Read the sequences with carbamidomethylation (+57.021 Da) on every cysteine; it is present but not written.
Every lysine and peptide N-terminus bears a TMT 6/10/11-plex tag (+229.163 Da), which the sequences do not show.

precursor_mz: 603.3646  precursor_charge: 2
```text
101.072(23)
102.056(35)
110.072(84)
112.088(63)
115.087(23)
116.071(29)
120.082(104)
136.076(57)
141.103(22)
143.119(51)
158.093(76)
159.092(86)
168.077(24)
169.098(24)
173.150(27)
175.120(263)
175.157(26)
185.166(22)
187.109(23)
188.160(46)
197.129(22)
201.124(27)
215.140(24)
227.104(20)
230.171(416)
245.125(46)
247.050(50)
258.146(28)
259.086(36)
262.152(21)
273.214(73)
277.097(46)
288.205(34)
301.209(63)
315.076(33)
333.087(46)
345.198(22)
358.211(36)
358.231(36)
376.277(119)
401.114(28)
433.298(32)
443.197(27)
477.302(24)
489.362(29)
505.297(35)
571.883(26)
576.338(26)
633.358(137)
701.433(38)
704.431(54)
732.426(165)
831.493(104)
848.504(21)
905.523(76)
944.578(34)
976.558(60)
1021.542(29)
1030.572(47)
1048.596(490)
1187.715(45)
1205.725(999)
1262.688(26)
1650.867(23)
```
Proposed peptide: AGFAGVVLSR
Reliability: almost certain, 99%
Mods: only the fixed ones; Calculated monoisotopic mass: 1204.7131 Da; Error: +1.3 ppm; Explained intensity: 60%; Backbone bonds with an ion: 9 of 9; Source protein: ABC transporter substrate-binding protein (H16_A3688, Q0K5H6); Residues: 196-205; Species: Cupriavidus necator; Order taken from the database: none
Peak labels: prec (1205.73), tag ion (230.17), y1 (175.12), b6 (732.43), b5 (633.36), b7 (831.49), imm. F (120.08), y1-17 (158.09), y9 (905.52), a1 (273.21), imm. R-17 (112.09), b1 (301.21), a6 (704.43), y2-17 (245.13), y7 (701.43), y3-17 (358.21), b2 (358.23), b3 (505.30), b8 (944.58), b4 (576.34), a3 (477.30), y2 (262.15), y8 (848.50)

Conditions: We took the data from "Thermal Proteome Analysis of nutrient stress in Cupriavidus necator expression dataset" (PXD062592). Species: Cupriavidus necator H16. Experimental condition: strain: H16; material: cells. Proteins were cut into peptides with trypsin. The measurements were made on Q Exactive. Multiply charged fragments may be listed at their singly charged m/z, since the data were charge-deconvoluted.